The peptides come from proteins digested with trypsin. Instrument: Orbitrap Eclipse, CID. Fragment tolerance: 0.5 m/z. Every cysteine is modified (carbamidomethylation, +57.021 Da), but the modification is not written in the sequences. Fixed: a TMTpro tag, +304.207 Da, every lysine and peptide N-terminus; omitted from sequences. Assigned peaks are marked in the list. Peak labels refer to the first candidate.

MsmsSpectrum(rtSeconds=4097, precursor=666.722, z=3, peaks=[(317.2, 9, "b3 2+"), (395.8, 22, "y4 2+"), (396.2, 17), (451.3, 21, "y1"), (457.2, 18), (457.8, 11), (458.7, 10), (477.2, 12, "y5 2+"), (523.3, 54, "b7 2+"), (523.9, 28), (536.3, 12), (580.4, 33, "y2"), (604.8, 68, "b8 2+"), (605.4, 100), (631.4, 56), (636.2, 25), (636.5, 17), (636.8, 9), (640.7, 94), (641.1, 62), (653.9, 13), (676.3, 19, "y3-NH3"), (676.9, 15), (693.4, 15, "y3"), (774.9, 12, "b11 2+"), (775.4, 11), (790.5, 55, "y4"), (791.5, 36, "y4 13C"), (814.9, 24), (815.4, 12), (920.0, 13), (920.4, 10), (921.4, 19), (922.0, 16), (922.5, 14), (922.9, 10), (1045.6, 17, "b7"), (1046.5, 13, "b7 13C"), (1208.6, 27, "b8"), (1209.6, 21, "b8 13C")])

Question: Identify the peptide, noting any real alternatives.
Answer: RGDLAVEYPLEK (99%)

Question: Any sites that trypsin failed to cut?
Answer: Cleavage did not occur after R1; the total is 1.

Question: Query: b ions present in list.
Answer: b3, b7, b8 and b11.

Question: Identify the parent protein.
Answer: Pyruvate kinase (KY5_5549c, A0A291QGB3), residues 241 to 252.

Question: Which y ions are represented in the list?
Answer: y1, y2, y3, y4 and y5.